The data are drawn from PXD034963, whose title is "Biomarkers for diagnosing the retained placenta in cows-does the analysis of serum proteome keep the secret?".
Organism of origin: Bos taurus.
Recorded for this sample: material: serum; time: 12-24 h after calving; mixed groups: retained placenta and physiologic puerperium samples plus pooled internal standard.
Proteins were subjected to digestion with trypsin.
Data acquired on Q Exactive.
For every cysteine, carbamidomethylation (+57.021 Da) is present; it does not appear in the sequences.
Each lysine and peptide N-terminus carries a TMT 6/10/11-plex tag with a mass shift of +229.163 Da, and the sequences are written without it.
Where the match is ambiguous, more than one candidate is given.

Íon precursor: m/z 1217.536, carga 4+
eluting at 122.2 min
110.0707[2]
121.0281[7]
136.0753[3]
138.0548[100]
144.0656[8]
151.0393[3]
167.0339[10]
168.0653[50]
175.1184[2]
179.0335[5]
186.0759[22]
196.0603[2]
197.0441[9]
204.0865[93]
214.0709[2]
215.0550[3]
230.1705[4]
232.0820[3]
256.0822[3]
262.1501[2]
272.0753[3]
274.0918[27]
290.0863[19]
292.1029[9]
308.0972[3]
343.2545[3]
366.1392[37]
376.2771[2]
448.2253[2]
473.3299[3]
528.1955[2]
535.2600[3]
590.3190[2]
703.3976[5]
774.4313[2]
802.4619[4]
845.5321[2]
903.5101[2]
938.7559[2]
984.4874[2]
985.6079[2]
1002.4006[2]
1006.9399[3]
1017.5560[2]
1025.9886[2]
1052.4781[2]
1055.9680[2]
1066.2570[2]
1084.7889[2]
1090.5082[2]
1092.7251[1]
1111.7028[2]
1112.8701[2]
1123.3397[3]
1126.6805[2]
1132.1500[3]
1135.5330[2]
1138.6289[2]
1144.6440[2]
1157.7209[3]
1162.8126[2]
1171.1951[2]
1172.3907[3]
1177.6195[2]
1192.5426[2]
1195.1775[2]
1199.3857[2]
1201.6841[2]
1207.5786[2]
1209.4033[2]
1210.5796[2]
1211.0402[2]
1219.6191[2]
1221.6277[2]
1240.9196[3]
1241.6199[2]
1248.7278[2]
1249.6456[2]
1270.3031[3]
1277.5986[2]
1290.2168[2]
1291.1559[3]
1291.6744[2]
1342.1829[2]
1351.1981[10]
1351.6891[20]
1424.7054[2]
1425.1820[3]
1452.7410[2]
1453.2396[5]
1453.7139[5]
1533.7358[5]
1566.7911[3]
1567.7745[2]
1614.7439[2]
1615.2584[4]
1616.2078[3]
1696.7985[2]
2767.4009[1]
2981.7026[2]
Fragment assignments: 136.08 (imm Y), 138.05 (oxonium HexNAc fragment), 144.07 (oxonium HexNAc fragment), 168.07 (oxonium HexNAc-2H2O), 175.12 (y1+), 186.08 (oxonium HexNAc-H2O), 204.09 (oxonium HexNAc), 230.17 (cleaved tag), 262.15 (y2+), 274.09 (oxonium NeuAc-H2O), 292.10 (oxonium NeuAc), 343.25 (b1+), 366.14 (oxonium HexHexNAc), 448.23 (y3+), 528.20 (oxonium Hex2HexNAc), 535.26 (y4+), 590.32 (b3+), 703.40 (b4+), 802.46 (b5+), 903.51 (b6+), 1017.56 (b7+), 1025.99 (y18-H2O++), 1201.68 (b9+), 1210.58 (y10+), 1249.65 (Y0++), 1351.20 (Y1++), 1351.69 (Y1++ 13C), 1452.74 (Y2++), 1453.24 (Y2++ 13C), 1533.74 (Y3++), 1566.79 (b12+), 1696.80 (y15+)
Best hit: LSCLVTNLASYDGLNISWSR plus an N-glycan near 2368 Da; its composition is open, taking the precursor as the M+1 isotope peak
Confidence: probable, 90%